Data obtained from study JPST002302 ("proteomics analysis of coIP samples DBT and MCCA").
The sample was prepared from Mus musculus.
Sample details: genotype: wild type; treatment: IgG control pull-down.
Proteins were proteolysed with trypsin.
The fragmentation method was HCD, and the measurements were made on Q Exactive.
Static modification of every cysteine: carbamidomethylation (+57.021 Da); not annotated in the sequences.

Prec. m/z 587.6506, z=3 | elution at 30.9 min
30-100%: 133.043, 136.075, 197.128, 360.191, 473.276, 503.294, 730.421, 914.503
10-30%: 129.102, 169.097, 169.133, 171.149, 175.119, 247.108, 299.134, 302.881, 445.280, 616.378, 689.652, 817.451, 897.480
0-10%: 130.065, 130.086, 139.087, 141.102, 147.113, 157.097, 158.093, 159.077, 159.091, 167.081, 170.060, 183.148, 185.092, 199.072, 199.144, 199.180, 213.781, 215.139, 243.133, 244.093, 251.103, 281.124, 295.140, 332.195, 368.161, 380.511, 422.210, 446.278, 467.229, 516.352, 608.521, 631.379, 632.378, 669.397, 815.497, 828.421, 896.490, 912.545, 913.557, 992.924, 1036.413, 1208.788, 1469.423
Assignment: (+26.02)-LGYILTCPSNLGTGLR - high, 90%
Calculated mass: 1759.9291 Da
Precursor error: +0.5 ppm
Bonds covered: 9 of 15
Measured neutral mass: 1759.930 Da
Stretches of unproven order: L1-G2, L5-C7, G12-L15
Fragment annotation:
* 175.119 = y1
* 503.294 = y5
* 616.378 = y6
* 730.421 = y7
* 817.451 = y8
* 914.503 = y9
* 197.128 = b2
* 360.191 = b3
* 473.276 = b4
* 158.093 = y1-NH3
* 896.490 = y9-H2O
* 897.480 = y9-NH3
* 669.397 = b6-H2O
* 169.133 = a2
* 332.195 = a3
* 445.280 = a4
* 157.097 = internal-PS-CO
* 159.077 = internal-GT
* 167.081 = internal-PS-H2O
* 185.092 = internal-PS
* 215.139 = internal-LT
* 281.124 = internal-PSN-H2O
* 299.134 = internal-PSN
* 133.043 = imm(C(cam))
* 136.075 = imm(Y)